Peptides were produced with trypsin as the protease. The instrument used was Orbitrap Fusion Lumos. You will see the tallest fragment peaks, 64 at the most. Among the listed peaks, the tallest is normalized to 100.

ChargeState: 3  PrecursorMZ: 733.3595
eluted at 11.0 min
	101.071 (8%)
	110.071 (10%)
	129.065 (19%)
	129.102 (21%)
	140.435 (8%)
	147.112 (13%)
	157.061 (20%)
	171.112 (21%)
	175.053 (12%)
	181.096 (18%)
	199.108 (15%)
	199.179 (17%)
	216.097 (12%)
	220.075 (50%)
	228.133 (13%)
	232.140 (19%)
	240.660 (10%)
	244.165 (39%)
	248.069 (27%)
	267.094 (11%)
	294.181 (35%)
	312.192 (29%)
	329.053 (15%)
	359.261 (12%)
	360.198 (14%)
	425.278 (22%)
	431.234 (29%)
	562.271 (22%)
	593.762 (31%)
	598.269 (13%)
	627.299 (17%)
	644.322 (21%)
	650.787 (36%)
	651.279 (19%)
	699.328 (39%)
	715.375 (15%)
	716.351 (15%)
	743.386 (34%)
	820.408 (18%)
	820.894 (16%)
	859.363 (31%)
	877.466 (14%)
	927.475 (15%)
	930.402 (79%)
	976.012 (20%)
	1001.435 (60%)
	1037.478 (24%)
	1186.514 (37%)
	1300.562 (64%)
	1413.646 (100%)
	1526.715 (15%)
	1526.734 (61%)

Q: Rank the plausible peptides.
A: C(cam)SPTLLLLNGQAAC(cam)HMAQGR
Estimated confidence: almost certain, 99%

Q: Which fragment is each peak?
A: imm. Q (101.071); imm. H (110.071); int(PT-CO) (171.112); int(PT-H2O) (181.096); int(PT) (199.108); a2 (220.075); int(LN) (228.133); y2 (232.140); b2 (248.069); int(PTL-H2O) (294.181); int(PTL) (312.192); y3 (360.198); int(PTLL) (425.278); y4 (431.234); y5 (562.271); y11++ (593.762); y12++ (650.787); y6 (699.328); y15++ (820.408); y7 (859.363); y17++ (927.475); y8 (930.402); y9 (1001.435); y11 (1186.514); y12 (1300.562); y13 (1413.646); y14 (1526.734)

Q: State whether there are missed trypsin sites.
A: It has none.

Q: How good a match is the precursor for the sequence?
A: That is an error of +0.6 ppm, since the calculated m/z is 733.3591.

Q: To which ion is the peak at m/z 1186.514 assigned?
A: m/z 1186.514 is y11: the last 11 residues (GQAACHMAQGR), charge 1+.

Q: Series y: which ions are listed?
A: y2, y3, y4, y5, y6, y7, y8, y9, y11, y12, y13, y14, y15 and y17.